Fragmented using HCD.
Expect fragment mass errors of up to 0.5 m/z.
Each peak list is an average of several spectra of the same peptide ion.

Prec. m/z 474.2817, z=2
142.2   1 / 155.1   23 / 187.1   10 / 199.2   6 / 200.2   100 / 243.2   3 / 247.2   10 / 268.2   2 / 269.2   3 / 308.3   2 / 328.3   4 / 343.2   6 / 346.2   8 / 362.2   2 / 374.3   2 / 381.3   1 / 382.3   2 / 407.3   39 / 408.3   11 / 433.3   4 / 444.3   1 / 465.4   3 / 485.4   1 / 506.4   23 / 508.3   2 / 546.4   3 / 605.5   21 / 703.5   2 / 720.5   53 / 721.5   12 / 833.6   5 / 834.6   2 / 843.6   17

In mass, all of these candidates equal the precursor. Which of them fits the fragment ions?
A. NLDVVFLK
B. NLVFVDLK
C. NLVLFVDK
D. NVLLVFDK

Candidate A: NLDVVFLK.

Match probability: 0.99
Peaks accounted for: a2 = 200.2; y2-NH3 = 243.2; b3 = 343.2; y3 = 407.3; y3 M+1 = 408.3; parent-H2O 2+ = 465.4; y4 = 506.4; y5 = 605.5; y6 = 720.5; y6 M+1 = 721.5; y7 = 833.6; y7 M+1 = 834.6